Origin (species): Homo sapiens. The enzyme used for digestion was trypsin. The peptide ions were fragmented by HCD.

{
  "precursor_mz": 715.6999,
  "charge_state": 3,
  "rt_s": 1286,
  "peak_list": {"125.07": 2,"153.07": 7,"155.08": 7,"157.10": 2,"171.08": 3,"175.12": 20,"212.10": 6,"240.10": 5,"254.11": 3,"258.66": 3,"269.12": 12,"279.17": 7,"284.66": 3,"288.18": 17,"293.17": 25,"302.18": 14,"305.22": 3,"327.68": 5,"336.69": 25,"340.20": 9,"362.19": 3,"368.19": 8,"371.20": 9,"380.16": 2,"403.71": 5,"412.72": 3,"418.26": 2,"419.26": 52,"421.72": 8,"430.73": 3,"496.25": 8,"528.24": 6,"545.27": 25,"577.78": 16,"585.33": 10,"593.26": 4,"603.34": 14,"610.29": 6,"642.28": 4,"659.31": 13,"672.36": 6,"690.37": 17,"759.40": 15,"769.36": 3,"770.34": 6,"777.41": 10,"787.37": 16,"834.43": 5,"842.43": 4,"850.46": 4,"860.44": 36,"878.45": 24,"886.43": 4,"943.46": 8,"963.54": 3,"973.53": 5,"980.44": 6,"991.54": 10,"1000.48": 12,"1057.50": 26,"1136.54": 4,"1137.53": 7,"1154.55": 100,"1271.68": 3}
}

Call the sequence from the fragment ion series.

The precursor, m/z 715.6999 with charge state 3+, has neutral mass 2144.078 Da.

The y ions, taken from the C-terminus, build up from water plus a proton (19.018):
y1 175.12: +156.10 = R
y? 545.27: +370.15 = a gap, left open
y? 659.31: +114.04 = N
y? 787.37: +128.06 = Q
y? 886.43: +99.06 = V
y? 943.46: +57.03 = G
y? 1000.48: +57.02 = G
y? 1057.50: +57.02 = G
y? 1154.55: +97.05 = P
Beyond the last y ion, up to the whole peptide (MH+): 990.54 = a gap, left open

Here is the b series, read from the N-terminus and starting from a proton (1.007):
b1 419.26: +418.25 = N with the terminal +304.21
b3 603.34: +184.08 = a gap, perhaps P + S
b4 690.37: +87.03 = S
b5 777.41: +87.04 = S
b6 878.45: +101.04 = T
b7 991.54: +113.09 = L/I

That gives (+304.21)-N[184.08 Da]SSTLPGGGVQN[370.15 Da]R; these steps do not settle the rest. I and L are not distinguished.

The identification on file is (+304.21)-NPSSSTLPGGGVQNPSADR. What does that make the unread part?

- PS: calculated 184.085, observed 184.08
- PSAD: calculated 370.149, observed 370.15
The whole peptide comes to 2144.078 Da, against 2144.078 measured.

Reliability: near certain
Matched peaks:
155.08 int PG
157.10 int GV
175.12 y1
212.10 int NP
269.12 int PGGG
305.22 intact tag
368.19 int PGGGV
419.26 b1
496.25 int PGGGVQ
528.24 y5-NH3
545.27 y5
577.78 y12^2
585.33 b3-H2O
603.34 b3
642.28 y6-NH3
659.31 y6
672.36 b4-H2O
690.37 b4
759.40 b5-H2O
769.36 y7-H2O
770.34 y7-NH3
777.41 b5
787.37 y7
850.46 a6
860.44 b6-H2O
878.45 b6
886.43 y8
943.46 y9
963.54 a7
973.53 b7-H2O
991.54 b7
1000.48 y10
1057.50 y11
1136.54 y12-H2O
1137.53 y12-NH3
1154.55 y12